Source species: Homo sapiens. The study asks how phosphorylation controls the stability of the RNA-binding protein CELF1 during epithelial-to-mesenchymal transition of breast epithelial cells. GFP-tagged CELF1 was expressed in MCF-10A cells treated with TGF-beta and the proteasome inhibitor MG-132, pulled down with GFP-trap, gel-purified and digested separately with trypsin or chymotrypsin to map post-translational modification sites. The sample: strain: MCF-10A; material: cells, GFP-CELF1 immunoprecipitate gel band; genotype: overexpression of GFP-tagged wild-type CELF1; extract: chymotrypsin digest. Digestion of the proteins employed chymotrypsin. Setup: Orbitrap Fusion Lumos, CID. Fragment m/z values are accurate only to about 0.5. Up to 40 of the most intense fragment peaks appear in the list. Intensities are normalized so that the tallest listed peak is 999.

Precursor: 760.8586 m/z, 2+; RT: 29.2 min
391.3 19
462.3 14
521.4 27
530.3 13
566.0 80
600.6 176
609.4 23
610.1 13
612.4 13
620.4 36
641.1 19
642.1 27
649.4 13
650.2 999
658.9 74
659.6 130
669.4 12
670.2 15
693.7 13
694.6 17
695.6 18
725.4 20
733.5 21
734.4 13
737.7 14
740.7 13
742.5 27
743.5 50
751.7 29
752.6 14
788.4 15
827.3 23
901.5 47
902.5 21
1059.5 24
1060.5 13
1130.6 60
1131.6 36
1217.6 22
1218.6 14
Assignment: QQQM[+15.9949]QQISAASVW, fairly high, 90%
PTMs: oxidation on M4
Monoisotopic mass: 1519.7089 Da
Precursor mass error: -4.1 ppm
Intensity explained: 16%
Bonds covered: 5 of 12
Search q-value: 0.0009
Measured neutral mass: 1519.703 Da
Residues the ladder does not order: Q1-Q6, S8-A9, V12-W13
Annotation:
391.3 19 y3
462.3 14 y4
521.4 27 ?
530.3 13 ?
566.0 80 ?
600.6 176 ?
609.4 23 ?
610.1 13 ?
612.4 13 ?
620.4 36 y6
641.1 19 ?
642.1 27 ?
649.4 13 ?
650.2 999 ?
658.9 74 ?
659.6 130 ?
669.4 12 ?
670.2 15 ?
693.7 13 ?
694.6 17 ?
695.6 18 ?
725.4 20 ?
733.5 21 y7
734.4 13 y7 isotope
737.7 14 ?
740.7 13 ?
742.5 27 ?
743.5 50 ?
751.7 29 ?
752.6 14 ?
788.4 15 b6
827.3 23 ?
901.5 47 b7
902.5 21 b7 isotope
1059.5 24 b9
1060.5 13 b9 isotope
1130.6 60 b10
1131.6 36 b10 isotope
1217.6 22 b11
1218.6 14 b11 isotope